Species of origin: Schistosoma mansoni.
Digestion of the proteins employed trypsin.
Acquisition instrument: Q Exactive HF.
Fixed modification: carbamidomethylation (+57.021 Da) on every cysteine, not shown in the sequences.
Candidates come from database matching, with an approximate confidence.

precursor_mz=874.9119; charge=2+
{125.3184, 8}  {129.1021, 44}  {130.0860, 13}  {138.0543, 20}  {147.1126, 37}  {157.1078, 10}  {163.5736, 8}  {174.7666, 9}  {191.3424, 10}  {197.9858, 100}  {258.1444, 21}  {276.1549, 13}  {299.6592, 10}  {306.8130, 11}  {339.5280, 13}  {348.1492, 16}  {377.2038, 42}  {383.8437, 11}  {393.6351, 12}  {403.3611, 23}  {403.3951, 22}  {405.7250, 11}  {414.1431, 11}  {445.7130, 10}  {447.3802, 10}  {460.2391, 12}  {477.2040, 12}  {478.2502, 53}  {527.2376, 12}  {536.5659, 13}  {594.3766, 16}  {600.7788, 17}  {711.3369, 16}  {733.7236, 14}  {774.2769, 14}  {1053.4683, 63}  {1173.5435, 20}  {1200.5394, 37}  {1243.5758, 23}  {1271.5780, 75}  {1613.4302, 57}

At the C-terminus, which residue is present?
Lysine (K).

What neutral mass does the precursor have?
Taking the proton mass 1.00728 off the m/z and then multiplying by 2 gives 1747.809 Da.

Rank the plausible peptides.
RPAQEENNNFATTEK 0.99

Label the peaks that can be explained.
{"147.1126": "y1", "276.1549": "y2", "377.2038": "y3", "478.2502": "y4", "711.3369": "b6", "1053.4683": "b9", "527.2376": "b9^2", "1200.5394": "b10", "600.7788": "b10^2", "1271.5780": "b11", "129.1021": "y1-H2O", "130.0860": "y1-NH3", "258.1444": "y2-H2O", "460.2391": "y4-H2O", "1243.5758": "a11"}

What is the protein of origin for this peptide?
Putative far upstream (Fuse) binding protein (G4VQS9), residues 40 to 54 (other genes whose proteins hold it: 2).

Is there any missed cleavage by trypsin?
No, none.

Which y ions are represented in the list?
y1, y2, y3 and y4.